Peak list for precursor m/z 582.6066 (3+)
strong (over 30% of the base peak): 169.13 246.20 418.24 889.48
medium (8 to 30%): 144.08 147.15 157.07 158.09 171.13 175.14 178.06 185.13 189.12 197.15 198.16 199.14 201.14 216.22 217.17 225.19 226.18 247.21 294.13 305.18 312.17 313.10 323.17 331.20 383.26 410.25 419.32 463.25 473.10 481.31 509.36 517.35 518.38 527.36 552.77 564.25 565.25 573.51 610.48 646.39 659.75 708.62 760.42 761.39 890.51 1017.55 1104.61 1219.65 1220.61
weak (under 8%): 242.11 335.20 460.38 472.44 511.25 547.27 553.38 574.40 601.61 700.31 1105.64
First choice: DTNPVDSKENEVGDAR
Conf.: 99%
Mods: none
Calculated mass: 1744.7864 Da
Precursor mass error: +6.6 ppm
Explained intensity: 54%
Backbone bonds with an ion: 12 of 15
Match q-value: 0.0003
Protein's organism: Trypanosoma brucei
Precursor neutral mass: 1744.798 Da
Residues whose order the peaks leave open: D1-N3, G13-D14
Matched peaks:
y1 175.14
a2 189.12
b2-H2O 199.14
y2 246.20
b3 331.20
b4-H2O 410.25
y4 418.24
y4 isotope 419.32
y9 2+ or b5-H2O 509.36
y5 517.35
b5 527.36
y10 2+ 552.77
y11 2+ 610.48
y6 646.39
y12 2+ 659.75
y13 2+ 708.62
y7 760.42
y7 isotope 761.39
y8 889.48
y8 isotope 890.51
y9 1017.55
y10 1104.61
y10 isotope 1105.64
y11 1219.65
y11 isotope 1220.61

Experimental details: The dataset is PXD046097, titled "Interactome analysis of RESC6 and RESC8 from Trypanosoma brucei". Species sampled: Trypanosoma brucei. Experimental condition: strain: procyclic form 29-13; material: mitochondrial extract; extract: streptavidin pulldown of biotinylated proteins; genotype: RESC6-TurboID, RESC14 RNAi. For digestion, trypsin was used. The peptide ions were fragmented by HCD; the mass spectrometer was Orbitrap Fusion Lumos. Low-resolution MS/MS; allow 0.5 m/z on fragment masses.